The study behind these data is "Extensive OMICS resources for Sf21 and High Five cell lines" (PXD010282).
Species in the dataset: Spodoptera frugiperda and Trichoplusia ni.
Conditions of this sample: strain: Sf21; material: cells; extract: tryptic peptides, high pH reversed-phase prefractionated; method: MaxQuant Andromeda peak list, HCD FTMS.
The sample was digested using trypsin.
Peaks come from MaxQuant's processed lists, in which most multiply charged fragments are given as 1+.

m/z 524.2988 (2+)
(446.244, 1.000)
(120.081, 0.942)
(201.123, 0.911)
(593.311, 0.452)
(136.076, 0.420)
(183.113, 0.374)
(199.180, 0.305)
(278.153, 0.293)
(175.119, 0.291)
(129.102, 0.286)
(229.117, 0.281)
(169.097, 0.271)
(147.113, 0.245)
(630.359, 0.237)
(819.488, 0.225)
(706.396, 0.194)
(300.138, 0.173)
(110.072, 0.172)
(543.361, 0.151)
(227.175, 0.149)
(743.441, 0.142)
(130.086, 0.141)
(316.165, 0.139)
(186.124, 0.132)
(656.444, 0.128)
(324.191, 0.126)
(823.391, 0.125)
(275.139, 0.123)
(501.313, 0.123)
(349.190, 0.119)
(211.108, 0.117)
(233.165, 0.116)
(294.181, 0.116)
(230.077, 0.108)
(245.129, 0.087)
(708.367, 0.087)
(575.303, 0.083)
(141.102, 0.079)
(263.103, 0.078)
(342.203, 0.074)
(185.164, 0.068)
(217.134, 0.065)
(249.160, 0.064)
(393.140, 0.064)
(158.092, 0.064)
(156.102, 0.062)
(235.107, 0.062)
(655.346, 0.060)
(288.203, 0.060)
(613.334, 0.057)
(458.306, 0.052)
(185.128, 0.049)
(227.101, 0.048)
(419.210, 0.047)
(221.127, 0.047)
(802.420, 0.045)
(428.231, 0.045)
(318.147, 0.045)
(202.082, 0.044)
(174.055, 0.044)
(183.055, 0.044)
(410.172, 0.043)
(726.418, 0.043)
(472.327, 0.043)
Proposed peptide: EVLLFPAMK 99%
Molecular formula: C50H82N10O12S | Calculated mass: 1046.5834 Da | Bonds covered: 7 of 8 | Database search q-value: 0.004 | Source protein: Lysine--tRNA ligase (LOC118273186, A0A9R0DRR1) | Position in protein: 568-576 | Observed mass: 1046.583 Da | Order not fixed by the main ion series: E1-V2
Assignments: 446.244 = y4, 120.081 = Imm-F, 201.123 = a2, 593.311 = y5, 199.180 = int(LL-CO), 278.153 = y2, 129.102 = y1-H2O, 229.117 = b2, 169.097 = int(PA), 147.113 = y1, 706.396 = y6, 300.138 = int(PAM), 227.175 = int(LL), 130.086 = y1-NH3, 316.165 = int(FPA), 324.191 = b3-H2O, 349.190 = y3, 211.108 = b2-H2O, 245.129 = int(FP), 141.102 = int(PA-CO), 342.203 = b3, 217.134 = int(FP-CO), 428.231 = y4-H2O